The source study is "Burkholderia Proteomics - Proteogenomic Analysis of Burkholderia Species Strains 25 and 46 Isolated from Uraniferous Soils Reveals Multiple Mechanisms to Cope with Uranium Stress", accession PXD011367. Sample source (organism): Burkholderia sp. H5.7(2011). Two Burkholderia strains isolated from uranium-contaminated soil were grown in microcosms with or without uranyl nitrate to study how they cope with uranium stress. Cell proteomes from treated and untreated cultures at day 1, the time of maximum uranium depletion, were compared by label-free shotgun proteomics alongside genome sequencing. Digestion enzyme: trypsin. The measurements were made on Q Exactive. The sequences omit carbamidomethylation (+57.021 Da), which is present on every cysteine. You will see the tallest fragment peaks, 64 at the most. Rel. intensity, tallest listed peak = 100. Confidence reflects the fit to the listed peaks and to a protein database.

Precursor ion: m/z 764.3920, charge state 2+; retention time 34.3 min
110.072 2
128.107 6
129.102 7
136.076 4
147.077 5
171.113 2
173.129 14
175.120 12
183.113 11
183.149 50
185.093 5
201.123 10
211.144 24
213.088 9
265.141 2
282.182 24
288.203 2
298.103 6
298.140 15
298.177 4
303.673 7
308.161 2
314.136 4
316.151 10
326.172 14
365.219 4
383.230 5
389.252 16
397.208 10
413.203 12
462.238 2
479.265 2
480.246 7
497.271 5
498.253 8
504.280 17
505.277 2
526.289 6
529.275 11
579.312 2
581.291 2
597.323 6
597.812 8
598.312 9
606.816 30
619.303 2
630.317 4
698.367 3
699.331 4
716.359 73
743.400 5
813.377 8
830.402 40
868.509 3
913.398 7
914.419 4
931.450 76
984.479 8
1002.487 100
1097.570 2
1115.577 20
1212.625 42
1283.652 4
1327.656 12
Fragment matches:
ion	m/z
y1	175.120
y2	288.203
y3	389.252
y4	504.280
y5	619.303
y6	716.359
y7	830.402
y8	931.450
y9	1002.487
y10	1115.577
y11	1212.625
y11++	606.816
y12	1327.656
b2	201.123
b3	316.151
b4	413.203
b5	526.289
b6	597.323
b7	698.367
y6-NH3	699.331
y7-NH3	813.377
y8-NH3	914.419
y9-H2O	984.479
y10-H2O	1097.570
y11-H2O++	597.812
b2-H2O	183.113
b3-H2O	298.140
b6-H2O	579.312
a2	173.129
PI-CO internal	183.149
DP-CO internal	185.093
PI internal	211.144
DP internal	213.088
PIA internal	282.182
TDP internal	314.136
DPI internal	326.172
PIAT internal	383.230
DPIA internal	397.208
PIATN internal	497.271
y11-H2O++ 13C	598.312
Best candidate: VTDPIATNPDDTLR
ID confidence: secure
Mods: none
Chemical formula: C64H106N18O25
Calculated monoisotopic mass: 1526.7577 Da
Intensity explained: 87%
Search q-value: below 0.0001